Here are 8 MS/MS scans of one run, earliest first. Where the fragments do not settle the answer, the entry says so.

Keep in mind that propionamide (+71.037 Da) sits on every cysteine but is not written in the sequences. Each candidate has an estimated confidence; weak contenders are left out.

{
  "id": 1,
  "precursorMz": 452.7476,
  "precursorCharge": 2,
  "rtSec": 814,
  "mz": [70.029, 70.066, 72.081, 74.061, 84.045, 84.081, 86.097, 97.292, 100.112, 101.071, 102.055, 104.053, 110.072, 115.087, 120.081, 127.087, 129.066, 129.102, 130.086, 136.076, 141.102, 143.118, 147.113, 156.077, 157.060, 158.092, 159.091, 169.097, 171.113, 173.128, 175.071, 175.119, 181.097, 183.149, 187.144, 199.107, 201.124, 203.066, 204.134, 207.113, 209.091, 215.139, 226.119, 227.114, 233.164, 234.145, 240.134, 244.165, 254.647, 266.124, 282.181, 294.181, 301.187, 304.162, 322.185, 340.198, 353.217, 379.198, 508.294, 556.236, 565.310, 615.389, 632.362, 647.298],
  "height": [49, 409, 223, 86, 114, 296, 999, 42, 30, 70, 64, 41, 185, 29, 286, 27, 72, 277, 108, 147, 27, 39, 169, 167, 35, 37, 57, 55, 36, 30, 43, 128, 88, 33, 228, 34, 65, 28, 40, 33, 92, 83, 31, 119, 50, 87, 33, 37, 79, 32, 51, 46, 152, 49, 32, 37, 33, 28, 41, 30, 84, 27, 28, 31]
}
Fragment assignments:
156.077: y1
227.114: y2
340.198: y3
254.647: y5²⁺
565.310: y6
322.185: y3-H2O
209.091: b2-H2O
379.198: b4-H2O
102.055: a1
199.107: a2
226.119: internal-GPA
282.181: internal-PAL
353.217: internal-PALA
70.066: Imm-P
84.045: Imm-E-H2O
86.097: Imm-L/I
110.072: Imm-H
Candidates, best first: {"EPLGPALAH": 0.80}

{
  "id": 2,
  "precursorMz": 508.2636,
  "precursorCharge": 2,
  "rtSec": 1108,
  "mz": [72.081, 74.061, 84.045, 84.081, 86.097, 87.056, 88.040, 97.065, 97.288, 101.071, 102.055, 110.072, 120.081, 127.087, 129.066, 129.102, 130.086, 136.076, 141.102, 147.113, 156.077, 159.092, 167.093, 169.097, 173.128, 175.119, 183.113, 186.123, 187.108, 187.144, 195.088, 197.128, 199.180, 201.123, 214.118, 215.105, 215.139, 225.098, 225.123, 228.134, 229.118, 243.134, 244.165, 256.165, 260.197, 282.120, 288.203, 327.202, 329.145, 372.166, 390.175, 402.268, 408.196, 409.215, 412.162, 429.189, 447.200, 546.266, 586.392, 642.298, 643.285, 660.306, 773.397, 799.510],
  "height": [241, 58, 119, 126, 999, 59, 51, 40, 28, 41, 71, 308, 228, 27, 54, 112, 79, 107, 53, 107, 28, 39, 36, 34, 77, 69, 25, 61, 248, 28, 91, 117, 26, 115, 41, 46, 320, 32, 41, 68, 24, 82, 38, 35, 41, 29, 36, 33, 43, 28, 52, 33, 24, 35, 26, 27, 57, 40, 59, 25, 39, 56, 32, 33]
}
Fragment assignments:
390.175: y3
447.200: y4
546.266: y5
660.306: y6
773.397: y7
243.134: b2
372.166: y3-H2O
429.189: y4-H2O
642.298: y6-H2O
643.285: y6-NH3
225.123: b2-H2O
102.055: a1
215.139: a2
167.093: internal-GH-CO
186.123: internal-NV-CO
195.088: internal-GH
214.118: internal-NV
225.098: internal-HS
228.134: internal-IN
282.120: internal-GHS
327.202: internal-INV
408.196: internal-NVGH
72.081: Imm-V
84.045: Imm-E-H2O
86.097: Imm-L/I
87.056: Imm-N
110.072: Imm-H
120.081: Imm-F
Candidates, best first: {"EIINVGHSF": 0.90}
Modifications: none; Precursor error: -0.8 ppm; Matched intensity: 60%

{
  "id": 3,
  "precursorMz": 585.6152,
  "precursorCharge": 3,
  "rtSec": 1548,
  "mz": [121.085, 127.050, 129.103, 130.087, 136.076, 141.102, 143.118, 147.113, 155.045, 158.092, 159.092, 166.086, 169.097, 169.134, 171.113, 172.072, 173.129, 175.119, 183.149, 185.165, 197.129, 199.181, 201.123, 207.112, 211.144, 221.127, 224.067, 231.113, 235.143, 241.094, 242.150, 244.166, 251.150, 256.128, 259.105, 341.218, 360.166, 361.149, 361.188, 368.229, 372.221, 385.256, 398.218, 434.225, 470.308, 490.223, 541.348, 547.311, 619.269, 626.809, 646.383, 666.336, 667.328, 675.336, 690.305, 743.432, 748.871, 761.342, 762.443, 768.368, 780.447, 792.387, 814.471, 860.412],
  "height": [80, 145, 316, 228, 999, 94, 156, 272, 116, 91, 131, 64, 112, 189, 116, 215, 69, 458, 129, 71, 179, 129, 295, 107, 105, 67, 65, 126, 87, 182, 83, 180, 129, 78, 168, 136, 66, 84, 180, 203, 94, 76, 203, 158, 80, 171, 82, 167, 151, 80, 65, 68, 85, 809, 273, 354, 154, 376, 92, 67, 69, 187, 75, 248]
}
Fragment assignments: no ion series assigned
Candidates, best first: no peptide assigned

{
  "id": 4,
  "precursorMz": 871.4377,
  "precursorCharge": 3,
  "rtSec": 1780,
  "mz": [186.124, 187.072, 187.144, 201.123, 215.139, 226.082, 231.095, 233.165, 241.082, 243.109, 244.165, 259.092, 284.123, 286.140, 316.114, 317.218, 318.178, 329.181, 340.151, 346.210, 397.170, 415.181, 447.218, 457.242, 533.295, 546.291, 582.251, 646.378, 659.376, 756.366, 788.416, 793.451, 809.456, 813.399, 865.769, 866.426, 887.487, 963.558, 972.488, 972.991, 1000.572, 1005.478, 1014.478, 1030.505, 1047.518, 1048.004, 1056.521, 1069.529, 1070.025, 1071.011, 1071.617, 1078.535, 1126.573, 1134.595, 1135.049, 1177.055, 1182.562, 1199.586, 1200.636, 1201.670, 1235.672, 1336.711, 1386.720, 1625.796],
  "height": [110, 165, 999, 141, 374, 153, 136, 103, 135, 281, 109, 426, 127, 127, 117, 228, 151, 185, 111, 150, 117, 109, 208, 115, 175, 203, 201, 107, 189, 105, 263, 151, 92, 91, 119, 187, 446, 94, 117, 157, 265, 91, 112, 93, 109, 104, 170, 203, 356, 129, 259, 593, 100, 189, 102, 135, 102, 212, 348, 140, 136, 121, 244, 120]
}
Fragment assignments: no ion series assigned
Candidates, best first: no confident match

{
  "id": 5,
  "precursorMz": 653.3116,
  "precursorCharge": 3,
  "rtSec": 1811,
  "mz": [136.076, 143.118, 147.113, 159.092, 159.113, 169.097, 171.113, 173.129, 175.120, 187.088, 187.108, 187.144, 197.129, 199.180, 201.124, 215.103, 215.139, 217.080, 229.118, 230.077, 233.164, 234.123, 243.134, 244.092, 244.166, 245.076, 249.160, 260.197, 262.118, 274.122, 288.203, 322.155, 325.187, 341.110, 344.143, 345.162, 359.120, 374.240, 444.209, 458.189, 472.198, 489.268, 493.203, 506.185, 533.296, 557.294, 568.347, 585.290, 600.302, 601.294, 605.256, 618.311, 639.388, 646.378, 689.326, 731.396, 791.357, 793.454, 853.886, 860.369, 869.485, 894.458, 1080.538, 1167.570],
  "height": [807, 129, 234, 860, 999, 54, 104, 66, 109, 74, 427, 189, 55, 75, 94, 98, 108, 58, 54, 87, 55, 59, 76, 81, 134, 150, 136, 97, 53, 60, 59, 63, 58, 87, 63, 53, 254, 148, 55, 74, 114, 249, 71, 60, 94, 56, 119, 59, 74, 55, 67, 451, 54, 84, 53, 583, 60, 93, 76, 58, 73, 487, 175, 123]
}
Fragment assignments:
147.113: y1
260.197: y2
374.240: y3
489.268: y4
618.311: y5
731.396: y6
894.458: y7
1080.538: y8
1167.570: y9
187.108: b2
791.357: b7
600.302: y5-H2O
169.097: b2-H2O
159.113: a2
215.103: internal-VD
215.139: internal-LE-CO
217.080: internal-DE-CO
230.077: internal-DN
234.123: internal-NF-CO
243.134: internal-LE
244.092: internal-EN
245.076: internal-DE
262.118: internal-NF
341.110: internal-DEN-H2O
344.143: internal-VDE
359.120: internal-DEN
458.189: internal-VDEN
506.185: internal-DENF
136.076: Imm-Y
159.092: Imm-W
Candidates, best first: {"SVVDENFSWYLEDNIK": 0.99}
Modifications: none; Precursor error: +1.2 ppm; Matched intensity: 72%

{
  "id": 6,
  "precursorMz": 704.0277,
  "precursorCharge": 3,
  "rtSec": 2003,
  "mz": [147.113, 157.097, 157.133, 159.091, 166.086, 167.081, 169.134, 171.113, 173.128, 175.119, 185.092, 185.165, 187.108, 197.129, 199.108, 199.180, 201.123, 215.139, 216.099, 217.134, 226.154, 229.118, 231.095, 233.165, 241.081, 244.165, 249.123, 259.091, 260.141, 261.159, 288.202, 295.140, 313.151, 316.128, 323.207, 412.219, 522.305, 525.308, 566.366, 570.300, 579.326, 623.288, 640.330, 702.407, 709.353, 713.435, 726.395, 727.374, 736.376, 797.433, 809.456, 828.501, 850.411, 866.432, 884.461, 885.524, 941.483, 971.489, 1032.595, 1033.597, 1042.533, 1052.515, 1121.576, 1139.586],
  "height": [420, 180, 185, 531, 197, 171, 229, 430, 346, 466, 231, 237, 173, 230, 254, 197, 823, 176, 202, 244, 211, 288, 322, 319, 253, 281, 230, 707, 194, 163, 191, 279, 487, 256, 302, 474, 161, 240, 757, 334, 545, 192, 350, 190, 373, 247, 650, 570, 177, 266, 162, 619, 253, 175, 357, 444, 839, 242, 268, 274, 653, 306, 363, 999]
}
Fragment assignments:
175.119: y1
288.202: y2
522.305: y4
579.326: y5
726.395: y6
797.433: y7
884.461: y8
941.483: y9
1042.533: y10
1139.586: y11
570.300: y11²⁺
185.092: b2
313.151: b3
412.219: b4
525.308: b5
640.330: b6
971.489: b9
1121.576: y11-H2O
167.081: b2-H2O
295.140: b3-H2O
709.353: b7-H2O
157.097: a2
171.113: internal-PT-CO
173.128: internal-SL-CO
199.108: internal-PT
201.123: internal-SL
216.099: internal-SQ
229.118: internal-LD
Candidates, best first: {"PSQVLDSPFPTGSAFGFSLR": 0.99}
Modifications: none; Precursor error: +3.9 ppm; Matched intensity: 51%

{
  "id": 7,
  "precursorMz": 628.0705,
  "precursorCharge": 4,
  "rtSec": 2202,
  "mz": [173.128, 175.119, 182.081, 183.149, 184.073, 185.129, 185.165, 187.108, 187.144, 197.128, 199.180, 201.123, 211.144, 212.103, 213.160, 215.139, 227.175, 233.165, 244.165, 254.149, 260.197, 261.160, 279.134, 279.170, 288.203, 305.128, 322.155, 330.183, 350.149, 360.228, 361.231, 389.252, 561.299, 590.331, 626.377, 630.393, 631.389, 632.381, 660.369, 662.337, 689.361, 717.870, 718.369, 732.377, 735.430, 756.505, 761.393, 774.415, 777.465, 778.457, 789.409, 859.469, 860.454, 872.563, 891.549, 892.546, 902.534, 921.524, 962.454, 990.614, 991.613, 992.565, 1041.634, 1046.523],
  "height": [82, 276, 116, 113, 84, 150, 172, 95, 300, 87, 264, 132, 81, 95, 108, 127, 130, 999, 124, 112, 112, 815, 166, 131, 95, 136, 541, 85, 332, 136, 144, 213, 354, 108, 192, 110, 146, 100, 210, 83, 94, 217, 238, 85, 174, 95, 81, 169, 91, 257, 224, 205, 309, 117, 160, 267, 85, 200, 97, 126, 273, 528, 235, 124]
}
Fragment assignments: no ion series assigned
Candidates, best first: not identified

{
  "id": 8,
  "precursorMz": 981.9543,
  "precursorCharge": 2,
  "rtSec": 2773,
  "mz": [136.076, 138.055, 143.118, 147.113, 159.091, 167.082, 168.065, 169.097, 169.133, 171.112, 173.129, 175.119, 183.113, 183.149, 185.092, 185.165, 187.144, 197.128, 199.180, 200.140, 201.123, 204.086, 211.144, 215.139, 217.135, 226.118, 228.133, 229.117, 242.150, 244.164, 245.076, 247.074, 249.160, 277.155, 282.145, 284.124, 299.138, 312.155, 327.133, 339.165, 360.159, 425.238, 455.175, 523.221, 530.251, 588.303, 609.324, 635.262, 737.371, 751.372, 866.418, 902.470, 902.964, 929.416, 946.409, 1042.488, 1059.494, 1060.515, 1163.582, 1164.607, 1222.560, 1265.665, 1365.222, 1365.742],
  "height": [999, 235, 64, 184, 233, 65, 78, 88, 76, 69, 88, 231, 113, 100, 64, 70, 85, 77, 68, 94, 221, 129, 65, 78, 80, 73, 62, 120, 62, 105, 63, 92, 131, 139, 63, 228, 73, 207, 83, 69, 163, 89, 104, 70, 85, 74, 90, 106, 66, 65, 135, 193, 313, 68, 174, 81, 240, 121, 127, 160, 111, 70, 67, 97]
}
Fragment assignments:
228.133: b2
635.262: b5
946.409: b8
1059.494: b9
1222.560: b10
201.123: y2-H2O
339.165: b3-H2O
455.175: b4-NH3
200.140: a2
312.155: internal-PVD
360.159: internal-LMD
425.238: internal-PVDI
523.221: internal-YLMD
588.303: internal-PVDIY
136.076: Imm-Y
Candidates, best first: {"QVEDYPVDIYYLMDLS": 0.65, "QVEDYPVDLYYLMDLS": 0.05}

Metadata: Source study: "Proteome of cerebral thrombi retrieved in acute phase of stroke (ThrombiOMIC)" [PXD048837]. The analysed material came from Homo sapiens. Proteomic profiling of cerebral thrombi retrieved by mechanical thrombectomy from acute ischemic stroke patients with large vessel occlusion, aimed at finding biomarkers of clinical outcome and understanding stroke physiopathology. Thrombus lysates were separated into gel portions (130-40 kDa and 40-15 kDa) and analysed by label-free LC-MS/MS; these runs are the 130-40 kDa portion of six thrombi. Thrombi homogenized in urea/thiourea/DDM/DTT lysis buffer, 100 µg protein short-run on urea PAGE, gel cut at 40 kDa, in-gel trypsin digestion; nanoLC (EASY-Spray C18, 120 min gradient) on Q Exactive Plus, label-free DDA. The sample: material: cerebral thrombus; clinical group: acute ischemic stroke with large vessel occlusion; treatment: mechanical thrombectomy; extract: gel portion 130-40 kDa, in-gel tryptic digest. Protein cleavage by trypsin. How were the ions fragmented? By HCD.